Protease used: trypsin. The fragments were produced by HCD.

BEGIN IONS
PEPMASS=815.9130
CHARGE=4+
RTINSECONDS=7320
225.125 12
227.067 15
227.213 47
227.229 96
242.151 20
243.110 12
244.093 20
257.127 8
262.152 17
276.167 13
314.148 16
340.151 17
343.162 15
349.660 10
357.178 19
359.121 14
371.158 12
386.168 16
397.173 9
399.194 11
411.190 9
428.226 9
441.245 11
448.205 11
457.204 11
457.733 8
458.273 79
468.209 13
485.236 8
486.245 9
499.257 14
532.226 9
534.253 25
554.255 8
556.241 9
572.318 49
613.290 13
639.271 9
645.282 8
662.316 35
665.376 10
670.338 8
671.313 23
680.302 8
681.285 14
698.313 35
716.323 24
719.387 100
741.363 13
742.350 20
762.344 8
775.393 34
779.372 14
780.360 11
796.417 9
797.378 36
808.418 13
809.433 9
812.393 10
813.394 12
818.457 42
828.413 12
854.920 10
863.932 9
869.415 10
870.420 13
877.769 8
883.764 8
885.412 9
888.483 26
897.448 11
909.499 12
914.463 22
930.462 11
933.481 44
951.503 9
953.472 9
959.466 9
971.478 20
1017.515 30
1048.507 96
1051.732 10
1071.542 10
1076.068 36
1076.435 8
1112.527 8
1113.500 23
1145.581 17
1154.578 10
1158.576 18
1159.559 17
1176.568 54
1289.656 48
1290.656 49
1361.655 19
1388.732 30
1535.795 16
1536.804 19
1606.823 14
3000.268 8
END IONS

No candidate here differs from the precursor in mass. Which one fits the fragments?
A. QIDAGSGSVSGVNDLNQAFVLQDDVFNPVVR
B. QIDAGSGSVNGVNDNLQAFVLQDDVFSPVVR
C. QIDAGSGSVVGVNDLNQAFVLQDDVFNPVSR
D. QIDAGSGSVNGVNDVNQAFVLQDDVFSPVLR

C, peptide QIDAGSGSVVGVNDLNQAFVLQDDVFNPVSR. b and y ions matched in the spectrum: 4 for A, 5 for B, 19 for C and 4 for D.

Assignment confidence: confident
Peak assignments: y6 719.387; y9 1048.507; y4 458.273; y10 1176.568; y5 572.318; y11 13C 1290.656; y11 1289.656; y8 933.481; y7 818.457; b9-H2O 797.378; b8-H2O 698.313; y12 1388.732; b8 716.323; b10 914.463; int. QD 244.093; b11 971.478; b2 242.151; y13 13C 1536.804; b3 357.178; y2 262.152; y20++ 1145.581; b3-NH3 340.151; int. GVND 386.168; int. NQA 314.148; y13 1535.795; int. NDL 343.162; y14 1606.823; int. QDD 359.121; b5-NH3 468.209; b2-NH3 225.125; int. NQ 243.110; y4-NH3 441.245; int. NDLN 457.204; b4-NH3 411.190; b11-H2O 953.472; b6-H2O 554.255; b5 485.236